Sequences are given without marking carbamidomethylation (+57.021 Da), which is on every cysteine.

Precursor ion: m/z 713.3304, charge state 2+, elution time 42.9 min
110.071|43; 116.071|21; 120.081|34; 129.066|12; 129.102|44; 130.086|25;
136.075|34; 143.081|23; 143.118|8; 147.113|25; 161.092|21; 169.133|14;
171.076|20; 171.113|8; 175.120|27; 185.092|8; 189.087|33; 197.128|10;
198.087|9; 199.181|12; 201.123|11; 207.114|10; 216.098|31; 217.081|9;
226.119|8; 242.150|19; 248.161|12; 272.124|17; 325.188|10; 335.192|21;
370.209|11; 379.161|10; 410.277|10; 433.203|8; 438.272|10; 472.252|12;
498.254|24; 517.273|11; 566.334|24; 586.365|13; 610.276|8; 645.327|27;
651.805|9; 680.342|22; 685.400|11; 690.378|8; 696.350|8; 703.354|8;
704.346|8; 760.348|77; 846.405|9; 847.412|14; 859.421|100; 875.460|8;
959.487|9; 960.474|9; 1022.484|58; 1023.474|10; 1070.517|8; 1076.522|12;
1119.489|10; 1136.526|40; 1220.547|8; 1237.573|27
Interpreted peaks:
147.113 → y1 +K
248.161 → y2 +T
335.192 → y3 +S
498.254 → y4 +Y
645.327 → y5 +F
760.348 → y6 +D
859.421 → y7 +V
1022.484 → y8 +Y
1136.526 → y9 +N
1237.573 → y10 +T
189.087 → b2 +ST
129.102 → y1-H2O
130.086 → y1-NH3
1119.489 → y9-NH3
1220.547 → y10-NH3
171.076 → b2-H2O
272.124 → b3-H2O
161.092 → a2
198.087 → internal TN-H2O
216.098 → internal TN
379.161 → internal TNY
120.081 → immonium F
136.075 → immonium Y
Top hit: STTNYVDFYSTK - confident
Monoisotopic mass: 1424.6460 Da | Precursor error: +0.2 ppm | Matched intensity: 58% | Bond coverage: 10 of 11 | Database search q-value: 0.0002 | Neutral mass: 1424.646 Da

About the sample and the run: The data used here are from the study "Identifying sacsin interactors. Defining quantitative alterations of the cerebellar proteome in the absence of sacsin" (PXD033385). The study covers Homo sapiens and Mus musculus. The sample: strain: C57BL/6; material: cerebellum; genotype: Sacs knockout; extract: whole tissue lysate (8 M urea); method: Orbitrap Exploris 480. Proteins were subjected to digestion with trypsin. Fragmentation: HCD.